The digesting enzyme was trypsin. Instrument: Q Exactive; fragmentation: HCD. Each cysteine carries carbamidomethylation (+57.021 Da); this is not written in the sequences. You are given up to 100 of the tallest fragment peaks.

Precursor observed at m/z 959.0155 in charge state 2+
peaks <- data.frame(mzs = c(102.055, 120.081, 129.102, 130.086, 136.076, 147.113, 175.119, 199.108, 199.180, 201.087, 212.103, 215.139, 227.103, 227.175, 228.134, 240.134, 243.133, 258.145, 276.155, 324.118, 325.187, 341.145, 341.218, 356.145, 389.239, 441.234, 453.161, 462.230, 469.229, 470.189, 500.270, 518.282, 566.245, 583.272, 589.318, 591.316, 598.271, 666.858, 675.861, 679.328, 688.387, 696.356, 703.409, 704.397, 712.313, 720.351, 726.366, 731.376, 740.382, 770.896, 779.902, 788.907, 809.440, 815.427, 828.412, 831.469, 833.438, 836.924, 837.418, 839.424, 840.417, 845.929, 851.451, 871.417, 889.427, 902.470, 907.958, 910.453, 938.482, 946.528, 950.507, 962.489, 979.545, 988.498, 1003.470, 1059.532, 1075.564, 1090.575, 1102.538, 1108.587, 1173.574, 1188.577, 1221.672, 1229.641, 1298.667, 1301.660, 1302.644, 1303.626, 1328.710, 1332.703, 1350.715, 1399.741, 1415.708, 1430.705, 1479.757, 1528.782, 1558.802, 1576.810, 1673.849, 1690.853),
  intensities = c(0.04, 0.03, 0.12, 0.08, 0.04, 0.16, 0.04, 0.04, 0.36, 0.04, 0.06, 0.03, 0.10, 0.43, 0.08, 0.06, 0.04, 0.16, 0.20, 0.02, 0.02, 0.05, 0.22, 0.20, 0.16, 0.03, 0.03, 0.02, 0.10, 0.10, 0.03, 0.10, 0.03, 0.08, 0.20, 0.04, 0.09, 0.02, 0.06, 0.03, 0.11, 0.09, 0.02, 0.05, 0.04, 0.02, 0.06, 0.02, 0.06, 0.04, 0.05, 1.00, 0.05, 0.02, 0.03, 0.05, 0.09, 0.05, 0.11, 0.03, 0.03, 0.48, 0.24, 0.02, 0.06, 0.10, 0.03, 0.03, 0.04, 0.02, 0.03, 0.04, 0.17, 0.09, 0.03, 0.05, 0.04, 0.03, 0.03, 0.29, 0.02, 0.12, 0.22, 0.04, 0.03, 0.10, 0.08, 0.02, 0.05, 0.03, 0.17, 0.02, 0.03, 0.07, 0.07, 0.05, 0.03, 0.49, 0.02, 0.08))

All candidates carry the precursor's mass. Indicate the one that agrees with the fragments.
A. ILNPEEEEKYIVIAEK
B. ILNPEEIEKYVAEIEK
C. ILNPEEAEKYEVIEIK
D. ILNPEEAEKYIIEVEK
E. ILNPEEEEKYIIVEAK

It is B, ILNPEEIEKYVAEIEK. The matched b and y ions number 15 for A, 28 for B, 17 for C, 15 for D and 14 for E.

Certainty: very strong
Identified fragments:
m/z 788.907: y13++
m/z 1576.810: y13
m/z 845.929: y14++
m/z 227.175: b2
m/z 199.180: a2
m/z 1108.587: y9
m/z 851.451: y7
m/z 1221.672: y10
m/z 341.218: b3
m/z 276.155: y2
m/z 589.318: y5
m/z 356.145: int(PEE)
m/z 1350.715: y11
m/z 979.545: y8
m/z 147.113: y1
m/z 258.145: y2-H2O
m/z 389.239: y3
m/z 129.102: y1-H2O
m/z 837.418: y14-NH3++
m/z 688.387: y6
m/z 902.470: y15++
m/z 469.229: int(PEEI)
m/z 227.103: int(PE)
m/z 470.189: int(NPEE)
m/z 518.282: y4
m/z 598.271: int(PEEIE)
m/z 833.438: y7-H2O
m/z 696.356: b6
m/z 228.134: int(LN)
m/z 1690.853: y14
m/z 130.086: y1-NH3
m/z 1479.757: y12
m/z 212.103: int(NP)
m/z 675.861: y11++
m/z 740.382: y12++
m/z 726.366: int(PEEIEK)
m/z 341.145: int(NPE)
m/z 1328.710: b11
m/z 779.902: y13-H2O++
m/z 1528.782: b13
m/z 836.924: y14-H2O++
m/z 809.440: b7
m/z 1229.641: b10
m/z 243.133: int(EI)
m/z 136.076: imm(Y)
m/z 199.108: int(PE-CO)
m/z 938.482: b8
m/z 102.055: imm(E)
m/z 201.087: int(AE)
m/z 1558.802: y13-H2O
m/z 679.328: b6-NH3
m/z 1332.703: y11-H2O
m/z 500.270: y4-H2O
m/z 215.139: int(EI-CO)
m/z 950.507: p-NH3++
m/z 1090.575: y9-H2O
m/z 731.376: y12-H2O++
m/z 1399.741: b12
m/z 666.858: y11-H2O++
m/z 325.187: int(LNP)